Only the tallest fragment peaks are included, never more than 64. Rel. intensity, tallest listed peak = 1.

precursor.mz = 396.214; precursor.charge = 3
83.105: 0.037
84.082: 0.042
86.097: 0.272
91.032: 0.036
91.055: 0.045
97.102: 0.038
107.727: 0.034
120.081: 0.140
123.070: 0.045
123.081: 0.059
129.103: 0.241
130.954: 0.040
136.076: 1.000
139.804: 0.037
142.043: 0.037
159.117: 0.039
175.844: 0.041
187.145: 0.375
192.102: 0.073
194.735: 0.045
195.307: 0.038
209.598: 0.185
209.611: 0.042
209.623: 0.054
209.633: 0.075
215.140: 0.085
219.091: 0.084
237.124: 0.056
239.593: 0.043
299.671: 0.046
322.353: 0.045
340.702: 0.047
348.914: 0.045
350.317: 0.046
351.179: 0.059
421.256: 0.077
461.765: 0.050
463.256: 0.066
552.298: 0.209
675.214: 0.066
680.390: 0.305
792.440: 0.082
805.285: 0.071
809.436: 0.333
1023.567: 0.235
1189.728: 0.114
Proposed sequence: YTLEKMFRV
Est. probability: 99%
Formula: C55H87N13O14S | Protein: Trophinin (TRO, Q12816) | Taxon: Homo sapiens | Precursor neutral mass: 1185.620 Da | Order not shown by the fragments: F7-V9
Explained peaks:
136.076 Y immonium
187.145 internal-TL-CO
809.436 y6
680.390 y5
86.097 L/I immonium
1023.567 y8
552.298 y4
120.081 F immonium
215.140 internal-TL
421.256 y3
237.124 a2
461.765 y7²⁺
340.702 y5²⁺
84.082 K-NH3 immonium

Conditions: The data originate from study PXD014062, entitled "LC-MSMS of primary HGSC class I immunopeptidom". Biological source: Homo sapiens. The sample: material: ovarian tumor tissue; clinical group: high-grade serous ovarian carcinoma; extract: MHC class I immunoprecipitated peptides (W6/32). Was there a digestion step? No, the peptides were measured without protease treatment. What were the spectra measured on? Q Exactive HF.